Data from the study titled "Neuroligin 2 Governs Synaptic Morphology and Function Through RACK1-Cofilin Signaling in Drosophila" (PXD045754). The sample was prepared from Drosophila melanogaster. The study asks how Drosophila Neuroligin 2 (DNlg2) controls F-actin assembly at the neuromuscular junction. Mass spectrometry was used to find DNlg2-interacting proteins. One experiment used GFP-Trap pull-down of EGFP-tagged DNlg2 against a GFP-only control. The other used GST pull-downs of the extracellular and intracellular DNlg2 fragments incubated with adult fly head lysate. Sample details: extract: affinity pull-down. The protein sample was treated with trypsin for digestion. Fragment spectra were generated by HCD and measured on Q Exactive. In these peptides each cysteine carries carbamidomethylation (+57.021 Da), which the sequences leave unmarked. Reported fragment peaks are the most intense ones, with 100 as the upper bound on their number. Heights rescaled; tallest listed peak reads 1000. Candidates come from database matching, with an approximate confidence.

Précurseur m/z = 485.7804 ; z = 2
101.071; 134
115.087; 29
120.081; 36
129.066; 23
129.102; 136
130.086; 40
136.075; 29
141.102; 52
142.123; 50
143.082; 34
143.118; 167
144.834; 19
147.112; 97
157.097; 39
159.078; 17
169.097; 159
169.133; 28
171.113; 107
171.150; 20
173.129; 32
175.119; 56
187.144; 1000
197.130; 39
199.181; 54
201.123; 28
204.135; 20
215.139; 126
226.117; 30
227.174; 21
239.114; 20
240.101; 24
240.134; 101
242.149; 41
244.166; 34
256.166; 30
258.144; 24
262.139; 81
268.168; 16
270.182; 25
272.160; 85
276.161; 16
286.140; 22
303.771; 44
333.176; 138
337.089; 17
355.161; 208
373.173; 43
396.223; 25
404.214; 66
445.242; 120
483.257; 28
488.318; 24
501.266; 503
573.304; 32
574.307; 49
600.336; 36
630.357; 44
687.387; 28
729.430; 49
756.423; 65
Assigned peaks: 147.112 (y1+ +K), 262.139 (y2+ +D), 333.176 (y3+ +A), 404.214 (y4+ +A), 501.266 (y5+ +P), 600.336 (y6+ +V), 756.423 (y8+ +GV), 215.139 (b2+ +TL), 272.160 (b3+ +G), 129.102 (y1-H2O+), 130.086 (y1-NH3+), 483.257 (y5-H2O+), 197.130 (b2-H2O+), 187.144 (a2+), 244.166 (a3+), 115.087 (int AA-CO), 141.102 (int PA-CO), 143.082 (int AA), 143.118 (int LG-CO), 157.097 (int GV), 169.097 (int PA), 171.113 (int LG), 240.134 (int PAA), 256.166 (int GVV), 268.168 (int VPA), 270.182 (int LGV), 355.161 (int PAAD)
Suggested sequence: TLGVVPAADK 99%
Modified residues: none | Formula: C43H75N11O14 | Theoretical neutral mass: 969.5495 Da | Error: -3.3 ppm | Matched intensity: 74% | Bond coverage: 8 of 9 | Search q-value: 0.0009